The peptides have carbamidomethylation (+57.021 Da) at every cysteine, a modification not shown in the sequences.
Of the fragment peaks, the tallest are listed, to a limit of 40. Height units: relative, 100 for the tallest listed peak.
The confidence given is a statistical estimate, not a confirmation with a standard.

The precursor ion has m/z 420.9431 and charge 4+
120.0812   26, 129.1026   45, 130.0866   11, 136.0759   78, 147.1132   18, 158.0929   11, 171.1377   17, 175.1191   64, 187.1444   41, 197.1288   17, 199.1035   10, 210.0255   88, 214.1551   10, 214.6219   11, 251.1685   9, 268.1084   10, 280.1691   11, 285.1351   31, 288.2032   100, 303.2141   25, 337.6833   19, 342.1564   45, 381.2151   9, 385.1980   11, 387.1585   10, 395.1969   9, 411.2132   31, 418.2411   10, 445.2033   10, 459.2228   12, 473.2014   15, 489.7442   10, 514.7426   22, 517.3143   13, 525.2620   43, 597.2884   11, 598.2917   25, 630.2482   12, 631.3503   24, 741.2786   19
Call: FHGMYQQDDRDIR
Chance of being right: 99%
PTMs: none | Calculated mass: 1679.7474 Da | Mass error: -2.5 ppm | Intensity explained: 46% | Bond coverage: 9 of 12
What each peak is:
175.1191: y1 +R
288.2032: y2 +I
280.1691: y4^2 +RD
337.6833: y5^2 +D
395.1969: y6^2 +D
459.2228: y7^2 +Q
285.1351: b2 +FH
342.1564: b3 +G
473.2014: b4 +M
158.0929: y1-17
514.7426: y8-17^2
445.2033: a4
120.0812: F immonium
136.0759: Y immonium

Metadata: For digestion, trypsin was used. Fragment ions were generated by HCD.